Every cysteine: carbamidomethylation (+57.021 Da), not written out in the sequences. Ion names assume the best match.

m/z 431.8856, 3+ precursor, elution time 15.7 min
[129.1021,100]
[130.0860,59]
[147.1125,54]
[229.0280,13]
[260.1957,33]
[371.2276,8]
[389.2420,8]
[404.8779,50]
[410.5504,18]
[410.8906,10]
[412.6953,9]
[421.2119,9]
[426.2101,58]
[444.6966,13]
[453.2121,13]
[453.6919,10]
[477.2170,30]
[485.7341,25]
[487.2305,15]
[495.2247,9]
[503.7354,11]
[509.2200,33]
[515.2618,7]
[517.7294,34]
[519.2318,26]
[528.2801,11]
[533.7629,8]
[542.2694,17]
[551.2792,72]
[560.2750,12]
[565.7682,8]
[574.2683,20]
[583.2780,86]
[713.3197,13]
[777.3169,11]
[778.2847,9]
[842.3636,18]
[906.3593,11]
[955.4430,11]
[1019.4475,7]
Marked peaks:
mz,ion
147.1125,y_1+ +K
260.1957,y_2+ +L
389.2420,y_3+ +E
519.2318,y_8++
583.2780,y_9++ +K
129.1021,b_2++ +KK
453.2121,b_7++
517.7294,b_8++ +E
574.2683,b_9++ +L
130.0860,y_1-NH3+
371.2276,y_3-H2O+
1019.4475,y_8-H2O+
487.2305,y_8-CH4SO++
551.2792,y_9-CH4SO++
444.6966,b_7-NH3++
509.2200,b_8-NH3++
410.5504,p-CH4SO+++
426.2101,p-NH3+++
Match: KKDRDM(+15.99)DELK
Estimated confidence: 99%
Could also be: none close
Mods: oxidation on M6
Chemical formula: C52H92N16O20S
Calculated monoisotopic mass: 1292.6395 Da
Precursor mass error: -3.5 ppm
Intensity explained: 68%
Backbone bonds with an ion: 5 of 9
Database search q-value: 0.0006
Protein: Sodium/potassium-transporting ATPase subunit alpha-1 (ATP1A1, P05023)
Residues: 27-36
Protein's organism: Homo sapiens
Observed mass: 1292.635 Da

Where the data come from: Organism of origin: Homo sapiens. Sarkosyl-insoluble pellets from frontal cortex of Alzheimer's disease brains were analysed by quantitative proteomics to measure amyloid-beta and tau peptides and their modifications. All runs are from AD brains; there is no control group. Recorded for this sample: material: frontal cortex; clinical group: Alzheimer's disease. Peptides were produced with Lys-N as the protease. The spectra come from Orbitrap Eclipse, and fragmentation was by HCD.